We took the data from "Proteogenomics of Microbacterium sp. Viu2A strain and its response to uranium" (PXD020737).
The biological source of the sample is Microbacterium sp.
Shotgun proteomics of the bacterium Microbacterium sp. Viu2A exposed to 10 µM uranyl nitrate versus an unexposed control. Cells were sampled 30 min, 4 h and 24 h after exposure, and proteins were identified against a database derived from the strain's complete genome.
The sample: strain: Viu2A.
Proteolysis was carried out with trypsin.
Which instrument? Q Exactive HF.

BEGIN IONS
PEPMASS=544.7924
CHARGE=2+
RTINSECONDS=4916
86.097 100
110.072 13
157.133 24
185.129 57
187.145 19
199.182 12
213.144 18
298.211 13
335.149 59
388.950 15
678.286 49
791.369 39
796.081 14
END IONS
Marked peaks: 86.097 L/I immonium, 157.133 a2, 185.129 b2, 298.211 b3, 335.149 y2, 678.286 y5, 791.369 y6
Hits:
  LALIDLDC[+57.0215]R (near certain, 99%)
Modifications: carbamidomethylation on C8
Formula: C46H81N13O15S
Mass error: +0.6 ppm
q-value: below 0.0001
Neutral mass: 1087.570 Da